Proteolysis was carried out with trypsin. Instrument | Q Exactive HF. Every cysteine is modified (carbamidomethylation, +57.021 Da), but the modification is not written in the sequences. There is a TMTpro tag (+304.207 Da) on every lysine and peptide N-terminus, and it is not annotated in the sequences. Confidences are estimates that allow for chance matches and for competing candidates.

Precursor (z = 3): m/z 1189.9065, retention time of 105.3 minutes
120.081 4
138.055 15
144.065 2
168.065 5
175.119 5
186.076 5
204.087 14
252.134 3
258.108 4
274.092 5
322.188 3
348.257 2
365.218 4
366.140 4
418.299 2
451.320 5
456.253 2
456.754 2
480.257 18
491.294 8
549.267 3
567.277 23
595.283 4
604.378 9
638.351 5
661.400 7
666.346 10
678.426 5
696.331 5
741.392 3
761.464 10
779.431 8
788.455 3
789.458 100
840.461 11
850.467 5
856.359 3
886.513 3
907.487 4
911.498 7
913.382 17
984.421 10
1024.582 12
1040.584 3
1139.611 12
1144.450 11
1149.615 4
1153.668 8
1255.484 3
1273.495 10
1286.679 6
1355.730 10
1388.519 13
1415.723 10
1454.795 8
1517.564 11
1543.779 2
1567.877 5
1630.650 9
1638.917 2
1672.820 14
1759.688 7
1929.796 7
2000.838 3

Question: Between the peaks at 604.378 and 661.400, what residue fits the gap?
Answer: Delta = 57.022; match: glycine (G) (residue mass 57.021).

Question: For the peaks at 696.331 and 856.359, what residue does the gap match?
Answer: The distance between the peaks is 160.028, which fits the residue mass of cysteine (C) with carbamidomethylation, 160.031.

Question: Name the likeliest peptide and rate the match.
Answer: WIGQPPGLSDVLAGLELEDECAGCTDGTFR
Reliability: 99%

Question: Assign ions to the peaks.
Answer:
120.081,Imm-F
175.119,y1
252.134,int PPG
322.188,y2
365.218,int PPGL
480.257,y4
491.294,b1
567.277,int PPGLSD
595.283,y5
604.378,b2
661.400,b3
696.331,y6
761.464,a4
789.458,b4
856.359,y7
886.513,b5
913.382,y8
984.421,y9
1040.584,b7
1144.450,y10
1153.668,b8
1255.484,y11-H2O
1273.495,y11
1355.730,b10
1388.519,y12
1454.795,b11
1517.564,y13
1567.877,b12
1630.650,y14
1638.917,b13
1759.688,y15
1929.796,y17
2000.838,y18

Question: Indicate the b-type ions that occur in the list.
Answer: b1, b2, b3, b4, b5, b7, b8, b10, b11, b12 and b13.